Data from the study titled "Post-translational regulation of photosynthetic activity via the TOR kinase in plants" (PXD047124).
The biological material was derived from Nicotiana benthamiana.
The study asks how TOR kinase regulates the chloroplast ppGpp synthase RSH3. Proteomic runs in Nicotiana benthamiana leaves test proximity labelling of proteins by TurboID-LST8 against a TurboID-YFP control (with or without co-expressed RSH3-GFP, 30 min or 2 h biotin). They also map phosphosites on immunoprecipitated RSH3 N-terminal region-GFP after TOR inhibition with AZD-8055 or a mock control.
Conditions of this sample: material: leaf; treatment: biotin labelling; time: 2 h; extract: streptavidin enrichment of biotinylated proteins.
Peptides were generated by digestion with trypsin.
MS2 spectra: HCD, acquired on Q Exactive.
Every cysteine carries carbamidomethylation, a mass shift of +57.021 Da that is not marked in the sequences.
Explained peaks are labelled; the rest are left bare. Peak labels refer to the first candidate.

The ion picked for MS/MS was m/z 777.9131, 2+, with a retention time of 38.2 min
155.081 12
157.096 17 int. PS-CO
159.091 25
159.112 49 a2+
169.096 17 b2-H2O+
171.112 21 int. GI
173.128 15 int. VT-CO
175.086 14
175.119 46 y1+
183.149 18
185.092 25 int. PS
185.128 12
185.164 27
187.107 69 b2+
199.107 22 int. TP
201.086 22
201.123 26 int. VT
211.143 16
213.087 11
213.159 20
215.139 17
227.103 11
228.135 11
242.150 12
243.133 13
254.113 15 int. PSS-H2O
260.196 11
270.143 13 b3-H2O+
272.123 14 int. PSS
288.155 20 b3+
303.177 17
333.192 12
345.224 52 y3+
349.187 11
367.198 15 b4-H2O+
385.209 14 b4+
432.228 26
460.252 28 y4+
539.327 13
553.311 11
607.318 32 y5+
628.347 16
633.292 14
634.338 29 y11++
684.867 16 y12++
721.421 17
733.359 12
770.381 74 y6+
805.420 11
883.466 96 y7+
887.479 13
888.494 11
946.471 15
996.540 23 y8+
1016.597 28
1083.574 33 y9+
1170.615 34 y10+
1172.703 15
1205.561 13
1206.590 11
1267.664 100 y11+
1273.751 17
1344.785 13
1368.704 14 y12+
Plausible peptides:
#1 SVTPSSILYFDGIR (confidence 0.99)
Mass error: +1.7 ppm; Bonds covered: 11 of 13; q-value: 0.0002; Precursor neutral mass: 1553.812 Da; Order taken from the database: S1-V2, G12-I13